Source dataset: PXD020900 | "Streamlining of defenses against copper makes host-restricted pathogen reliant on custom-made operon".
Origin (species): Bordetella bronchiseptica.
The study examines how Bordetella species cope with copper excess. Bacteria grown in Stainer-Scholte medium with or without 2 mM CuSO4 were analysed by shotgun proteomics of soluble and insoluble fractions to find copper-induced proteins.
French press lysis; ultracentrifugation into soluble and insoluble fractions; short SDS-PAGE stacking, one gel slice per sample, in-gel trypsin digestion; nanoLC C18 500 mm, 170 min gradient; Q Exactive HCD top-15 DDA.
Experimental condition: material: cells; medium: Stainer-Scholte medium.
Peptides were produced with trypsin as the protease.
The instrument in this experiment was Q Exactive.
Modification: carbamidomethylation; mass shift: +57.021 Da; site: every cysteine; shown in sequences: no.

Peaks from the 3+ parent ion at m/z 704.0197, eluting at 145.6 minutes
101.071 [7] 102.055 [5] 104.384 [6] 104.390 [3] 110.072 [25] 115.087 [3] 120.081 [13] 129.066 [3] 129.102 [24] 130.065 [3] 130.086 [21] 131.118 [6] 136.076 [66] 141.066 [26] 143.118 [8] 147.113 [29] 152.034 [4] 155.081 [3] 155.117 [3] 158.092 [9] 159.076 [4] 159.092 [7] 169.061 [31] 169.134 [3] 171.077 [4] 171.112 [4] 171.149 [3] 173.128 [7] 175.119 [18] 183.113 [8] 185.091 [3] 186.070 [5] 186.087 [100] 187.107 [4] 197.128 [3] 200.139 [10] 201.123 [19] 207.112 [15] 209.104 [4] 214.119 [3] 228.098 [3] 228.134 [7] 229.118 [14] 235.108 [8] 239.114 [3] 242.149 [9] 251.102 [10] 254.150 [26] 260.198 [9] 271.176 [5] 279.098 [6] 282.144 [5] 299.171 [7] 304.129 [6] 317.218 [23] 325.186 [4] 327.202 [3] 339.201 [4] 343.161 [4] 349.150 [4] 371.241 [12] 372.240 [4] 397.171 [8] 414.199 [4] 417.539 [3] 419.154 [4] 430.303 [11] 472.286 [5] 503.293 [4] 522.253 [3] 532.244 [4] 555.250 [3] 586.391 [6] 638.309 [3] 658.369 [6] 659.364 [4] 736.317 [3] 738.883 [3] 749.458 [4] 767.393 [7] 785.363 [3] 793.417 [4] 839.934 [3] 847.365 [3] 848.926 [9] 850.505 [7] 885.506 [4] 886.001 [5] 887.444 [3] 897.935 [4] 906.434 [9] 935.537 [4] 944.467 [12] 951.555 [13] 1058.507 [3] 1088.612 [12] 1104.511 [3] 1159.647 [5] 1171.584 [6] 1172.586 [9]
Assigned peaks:
186.087: b2
136.076: immonium Y
169.061: b2-NH3
147.113: y1
141.066: GT-H2O internal
110.072: immonium H
129.102: y1-H2O
317.218: y3
130.086: y1-NH3
201.123: ID-CO internal
229.118: ID internal
951.555: y9
1088.612: y10
430.303: y4
251.102: DY-CO internal
200.139: NI-CO internal
260.198: y2
848.926: y16 2+
906.434: y17 2+
158.092: a2
397.171: b4-NH3
143.118: IG-CO internal
228.134: NI internal
299.171: b3
767.393: y15 2+
850.505: y8
586.391: y6
279.098: DY internal
282.144: b3-NH3
102.055: immonium E
1159.647: y11
271.176: a3
159.076: GT internal
209.104: AH internal
171.112: IG internal
343.161: NID internal
414.199: b4
897.935: y17-NH3 2+
749.458: y7
839.934: y16-H2O 2+
738.883: y14 2+
327.202: GVIG internal
239.114: HT internal
Ranking:
1. ANIDYGTSEAHTTYGVIGIK (prob. 0.99)
Elemental formula: C93H144N24O32
Theoretical neutral mass: 2109.0378 Da
Precursor mass error: -0.3 ppm
From protein: Small ribosomal subunit protein uS3 (rpsC, Q7WRB9)
Location: 180-199
Taxon: Bordetella bronchiseptica
Neutral mass: 2109.037 Da
Order not fixed by the main ion series: A1-N2, T7-E9, G15-V16